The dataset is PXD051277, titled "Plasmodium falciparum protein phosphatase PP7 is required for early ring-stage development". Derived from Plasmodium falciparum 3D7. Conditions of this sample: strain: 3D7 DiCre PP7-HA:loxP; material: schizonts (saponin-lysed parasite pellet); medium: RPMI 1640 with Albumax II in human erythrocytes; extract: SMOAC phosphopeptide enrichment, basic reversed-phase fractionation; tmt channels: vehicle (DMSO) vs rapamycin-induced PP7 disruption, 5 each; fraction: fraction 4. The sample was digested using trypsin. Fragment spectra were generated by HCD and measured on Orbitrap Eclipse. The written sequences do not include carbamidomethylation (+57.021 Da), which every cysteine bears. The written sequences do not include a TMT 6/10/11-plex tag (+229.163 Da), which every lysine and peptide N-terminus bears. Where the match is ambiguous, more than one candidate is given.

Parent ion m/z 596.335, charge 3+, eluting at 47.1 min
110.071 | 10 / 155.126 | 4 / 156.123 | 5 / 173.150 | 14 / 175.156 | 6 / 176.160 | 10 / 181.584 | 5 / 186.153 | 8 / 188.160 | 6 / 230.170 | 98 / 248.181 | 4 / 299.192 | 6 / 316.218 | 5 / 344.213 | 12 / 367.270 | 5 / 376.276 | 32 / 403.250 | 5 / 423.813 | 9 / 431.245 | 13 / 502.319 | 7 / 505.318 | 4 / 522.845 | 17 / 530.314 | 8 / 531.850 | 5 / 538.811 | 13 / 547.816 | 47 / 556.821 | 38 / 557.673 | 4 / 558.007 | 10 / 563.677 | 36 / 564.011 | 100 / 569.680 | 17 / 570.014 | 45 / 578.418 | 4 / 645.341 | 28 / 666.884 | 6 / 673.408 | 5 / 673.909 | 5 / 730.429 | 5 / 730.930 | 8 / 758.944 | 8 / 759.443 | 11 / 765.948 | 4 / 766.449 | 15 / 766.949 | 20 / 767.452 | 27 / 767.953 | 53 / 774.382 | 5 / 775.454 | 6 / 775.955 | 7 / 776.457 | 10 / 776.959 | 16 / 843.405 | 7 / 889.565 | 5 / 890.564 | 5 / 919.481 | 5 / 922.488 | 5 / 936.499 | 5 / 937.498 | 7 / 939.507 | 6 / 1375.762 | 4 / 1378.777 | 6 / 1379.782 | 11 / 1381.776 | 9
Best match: NSVDES(+79.97)IKK
Probability correct: 0.99
Modified residues: phosphorylation on S6
Monoisotopic mass: 1785.9846 Da
Matched intensity: 32%
Cleavages seen: 8 of 8
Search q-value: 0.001
From protein: Cyclin-dependent kinases regulatory subunit (PF3D7_0105800, Q8I283)
Residues: 108-116
Taxon: Plasmodium falciparum
Fragment annotation: intact tag at 230.170, a(1) at 316.218, b(1) at 344.213, y(2)(2+) at 367.270, y(1) at 376.276, a(2) at 403.250, y(3)(2+) at 423.813, b(2) at 431.245, a(3) at 502.319, y(5)-H3PO4(2+) at 522.845, b(3) at 530.314, precursor-H3PO4(3+) at 563.677, b(4) at 645.341, y(8)-H3PO4(2+) at 673.408, y(8)-H3PO4(2+)+i at 673.909, b(5) at 774.382, b(6)-H3PO4 at 843.405